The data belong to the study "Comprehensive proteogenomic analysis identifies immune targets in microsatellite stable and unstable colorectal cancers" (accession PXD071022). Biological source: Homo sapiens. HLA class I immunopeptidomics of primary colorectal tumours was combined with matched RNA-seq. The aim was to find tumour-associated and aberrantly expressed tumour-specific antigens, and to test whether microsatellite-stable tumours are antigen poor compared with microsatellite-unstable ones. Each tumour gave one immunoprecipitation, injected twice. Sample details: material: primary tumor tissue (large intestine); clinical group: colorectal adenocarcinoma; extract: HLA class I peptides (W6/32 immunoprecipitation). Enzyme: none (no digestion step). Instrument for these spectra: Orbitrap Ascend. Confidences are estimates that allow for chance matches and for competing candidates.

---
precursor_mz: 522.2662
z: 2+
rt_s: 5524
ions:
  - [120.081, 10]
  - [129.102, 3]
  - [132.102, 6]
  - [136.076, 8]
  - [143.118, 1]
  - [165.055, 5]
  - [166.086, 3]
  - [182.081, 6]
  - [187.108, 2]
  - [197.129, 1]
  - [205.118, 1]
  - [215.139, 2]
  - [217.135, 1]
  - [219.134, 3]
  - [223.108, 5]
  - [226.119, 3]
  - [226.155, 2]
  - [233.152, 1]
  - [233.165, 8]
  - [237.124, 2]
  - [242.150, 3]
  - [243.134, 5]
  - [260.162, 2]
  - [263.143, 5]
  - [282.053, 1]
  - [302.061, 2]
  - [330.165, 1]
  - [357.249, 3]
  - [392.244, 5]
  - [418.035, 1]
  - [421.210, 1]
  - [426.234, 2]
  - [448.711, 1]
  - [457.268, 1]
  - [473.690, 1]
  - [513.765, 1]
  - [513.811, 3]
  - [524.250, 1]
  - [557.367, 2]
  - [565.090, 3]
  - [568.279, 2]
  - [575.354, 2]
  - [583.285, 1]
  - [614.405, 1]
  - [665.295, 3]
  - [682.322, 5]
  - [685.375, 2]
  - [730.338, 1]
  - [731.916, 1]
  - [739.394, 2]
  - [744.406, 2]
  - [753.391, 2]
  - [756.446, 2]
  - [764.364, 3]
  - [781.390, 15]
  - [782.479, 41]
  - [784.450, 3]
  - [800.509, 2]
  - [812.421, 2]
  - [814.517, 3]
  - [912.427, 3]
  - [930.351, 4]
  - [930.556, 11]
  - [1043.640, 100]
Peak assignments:
immonium F 120.081
y1 132.102
immonium Y 136.076
y2 263.143
b3 421.210
b4 568.279
b5-NH3 665.295
b5 682.322
a6 753.391
b6-NH3 764.364
b6 781.390
b7 912.427
Putative peptide: KEYFNVML - very high
Mods: none; Chemical formula: C49H74N10O13S; Theoretical neutral mass: 1042.5158 Da; Share of listed intensity explained: 19%; Cleavages seen: 5 of 7; Precursor neutral mass: 1042.518 Da